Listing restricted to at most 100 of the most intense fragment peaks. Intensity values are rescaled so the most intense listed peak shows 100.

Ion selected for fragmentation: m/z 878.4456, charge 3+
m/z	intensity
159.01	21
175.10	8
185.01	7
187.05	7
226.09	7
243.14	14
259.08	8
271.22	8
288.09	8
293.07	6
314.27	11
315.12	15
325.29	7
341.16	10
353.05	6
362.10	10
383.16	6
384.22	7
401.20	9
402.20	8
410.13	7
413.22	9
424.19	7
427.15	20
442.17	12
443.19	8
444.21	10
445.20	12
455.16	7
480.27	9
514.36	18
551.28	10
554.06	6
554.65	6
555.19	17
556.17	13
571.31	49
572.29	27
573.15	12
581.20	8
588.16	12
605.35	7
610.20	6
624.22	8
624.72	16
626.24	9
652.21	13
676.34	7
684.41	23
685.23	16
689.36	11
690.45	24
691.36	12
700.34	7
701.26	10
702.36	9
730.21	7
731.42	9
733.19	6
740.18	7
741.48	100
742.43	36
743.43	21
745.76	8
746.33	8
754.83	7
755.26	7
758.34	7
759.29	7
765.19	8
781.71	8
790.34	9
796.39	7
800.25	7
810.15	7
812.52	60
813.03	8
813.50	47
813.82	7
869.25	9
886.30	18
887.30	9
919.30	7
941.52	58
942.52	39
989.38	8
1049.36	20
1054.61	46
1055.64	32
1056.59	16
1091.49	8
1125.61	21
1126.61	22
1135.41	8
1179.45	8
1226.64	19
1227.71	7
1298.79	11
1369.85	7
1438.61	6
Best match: EEWQQGQYESAATALEAGLGLLLR [high]
Theoretical neutral mass: 2632.3133 Da | Intensity explained: 51% | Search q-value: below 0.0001 | Protein match: Heat shock protein DnaJ-like (Tery_5067, Q10UV3) | Position in protein: 206-229 | Species: Trichodesmium erythraeum | Precursor neutral mass: 2632.315 Da
Labelled peaks:
immonium W: 159.01
y1: 175.10
b2: 259.08
y2: 288.09
y3-H2O: 383.16
y3-NH3: 384.22
y3: 401.20
b3-H2O: 427.15
b3: 445.20
y4: 514.36
b4-H2O: 555.19
y5: 571.31
y6: 684.41
b5: 701.26
b6-H2O: 740.18
y7: 741.48
y7 13C: 742.43
b13-H2O²⁺: 745.76
b13²⁺: 754.83
b6: 758.34
b14²⁺: 790.34
y8: 812.52
b7-NH3: 869.25
b7: 886.30
b7 13C: 887.30
y9: 941.52
y9 13C: 942.52
b8: 1049.36
y10: 1054.61
y10 13C: 1055.64
y11: 1125.61
y12: 1226.64
y12 13C: 1227.71

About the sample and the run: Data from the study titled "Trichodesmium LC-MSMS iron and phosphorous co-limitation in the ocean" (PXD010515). The biological material was derived from Trichodesmium erythraeum IMS101. Experimental condition: strain: IMS101. Protein cleavage by trypsin. The data come from Orbitrap Fusion. Fragment m/z values are accurate only to about 0.5.